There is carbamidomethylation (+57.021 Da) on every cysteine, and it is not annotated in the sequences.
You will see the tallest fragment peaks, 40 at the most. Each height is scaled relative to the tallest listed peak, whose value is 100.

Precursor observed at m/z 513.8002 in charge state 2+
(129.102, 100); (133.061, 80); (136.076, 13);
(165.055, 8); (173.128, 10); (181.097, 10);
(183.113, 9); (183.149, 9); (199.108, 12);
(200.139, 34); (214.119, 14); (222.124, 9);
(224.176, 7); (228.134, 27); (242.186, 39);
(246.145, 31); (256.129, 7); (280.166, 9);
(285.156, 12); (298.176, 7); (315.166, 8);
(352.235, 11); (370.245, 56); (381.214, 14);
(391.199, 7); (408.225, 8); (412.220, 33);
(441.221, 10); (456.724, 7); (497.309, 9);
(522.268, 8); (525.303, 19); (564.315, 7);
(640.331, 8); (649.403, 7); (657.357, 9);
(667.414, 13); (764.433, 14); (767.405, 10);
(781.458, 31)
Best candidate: LKQPTVNLN 99%
Chemical formula: C45H79N13O14
Calculated monoisotopic mass: 1025.5869 Da
Share of listed intensity explained: 62%
Bond coverage: 5 of 8
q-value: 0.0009
Measured neutral mass: 1025.586 Da
Cleavage: one end was not made by the enzyme
Residues whose order the peaks leave open: L1-K2, P4-V6
Explained peaks: {"y1": 133.061, "internal PT-H2O": 181.097, "internal PT": 199.108, "internal VN": 214.119, "b2-H2O": 224.176, "y2-H2O": 228.134, "b2": 242.186, "y2": 246.145, "internal PTV-H2O": 280.166, "internal PTV": 298.176, "internal TVN": 315.166, "b3-H2O": 352.235, "b3": 370.245, "internal PTVN": 412.220, "internal PTVNL": 525.303, "y6-NH3": 640.331, "b6-H2O": 649.403, "y6": 657.357, "b6": 667.414, "b7-NH3": 764.433, "y7-H2O": 767.405, "b7": 781.458}

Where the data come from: The sample analysed here came from Caenorhabditis elegans. Conditions of this sample: strain: syp-4::ha(ie29); gfp::cosa-1(meIs8); genotype: HA-tagged SYP-4, GFP-tagged COSA-1; material: meiotic nuclei from germline; time: young adult (48 hours after L1); medium: peptone-enriched nematode growth medium with E. coli OP50; treatment: bait: anti-HA antibody (SYP-4::HA); extract: anti-HA immunoprecipitation, in-gel digestion. Proteins were cut into peptides with chymotrypsin.